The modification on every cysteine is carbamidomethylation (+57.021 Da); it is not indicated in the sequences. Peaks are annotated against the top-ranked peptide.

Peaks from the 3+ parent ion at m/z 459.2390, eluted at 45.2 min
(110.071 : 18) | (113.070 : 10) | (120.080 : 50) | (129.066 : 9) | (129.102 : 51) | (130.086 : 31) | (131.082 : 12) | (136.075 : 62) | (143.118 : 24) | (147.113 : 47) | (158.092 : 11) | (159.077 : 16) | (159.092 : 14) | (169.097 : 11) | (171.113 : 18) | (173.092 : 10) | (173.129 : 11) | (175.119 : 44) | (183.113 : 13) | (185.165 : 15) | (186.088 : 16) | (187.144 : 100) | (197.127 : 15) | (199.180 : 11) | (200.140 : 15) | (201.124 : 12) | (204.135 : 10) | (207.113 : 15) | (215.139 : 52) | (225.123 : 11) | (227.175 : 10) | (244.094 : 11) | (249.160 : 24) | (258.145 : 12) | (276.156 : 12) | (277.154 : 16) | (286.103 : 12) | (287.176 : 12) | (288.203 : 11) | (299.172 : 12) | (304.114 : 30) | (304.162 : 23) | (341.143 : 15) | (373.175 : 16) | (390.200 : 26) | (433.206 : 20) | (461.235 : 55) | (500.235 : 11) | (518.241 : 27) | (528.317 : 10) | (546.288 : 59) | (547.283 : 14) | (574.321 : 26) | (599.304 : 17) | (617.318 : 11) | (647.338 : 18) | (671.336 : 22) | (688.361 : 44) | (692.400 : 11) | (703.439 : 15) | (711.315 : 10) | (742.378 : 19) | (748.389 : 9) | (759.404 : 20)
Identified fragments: 147.113 (y1+); 276.156 (y2+); 390.200 (y3+); 461.235 (y4+); 574.321 (y5+); 759.404 (y7+); 215.139 (b2+); 518.241 (b5+); 617.318 (b6+); 688.361 (b7+); 129.102 (y1-H2O+); 130.086 (y1-NH3+); 258.145 (y2-H2O+); 373.175 (y3-NH3+); 671.336 (y6-NH3+); 742.378 (y7-NH3+); 197.127 (b2-H2O+); 500.235 (b5-H2O+); 599.304 (b6-H2O+); 187.144 (a2+); 143.118 (internal VA-CO); 158.092 (internal AN-CO); 171.113 (internal VA); 186.088 (internal AN); 244.094 (internal NE); 286.103 (internal TSD-H2O); 299.172 (internal ANL); 304.114 (internal TSD)
ID: TLTSDVANLANEK [99%]
Formula: C57H98N16O23; Monoisotopic mass: 1374.6991 Da; Precursor error: -2.8 ppm; Bond coverage: 9 of 12; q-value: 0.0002; Order taken from the database: T1-L2, T3-D5

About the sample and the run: Organisms in this study: Homo sapiens and Mus musculus. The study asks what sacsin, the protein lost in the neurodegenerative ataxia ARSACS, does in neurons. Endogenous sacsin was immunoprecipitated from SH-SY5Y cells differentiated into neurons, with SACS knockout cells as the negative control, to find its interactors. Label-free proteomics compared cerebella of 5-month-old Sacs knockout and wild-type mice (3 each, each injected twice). Sample details: strain: C57BL/6; material: cerebellum; genotype: Sacs knockout; extract: whole tissue lysate (8 M urea); method: Orbitrap Exploris 480. Protease for the digest: trypsin. Fragment ions were generated by HCD.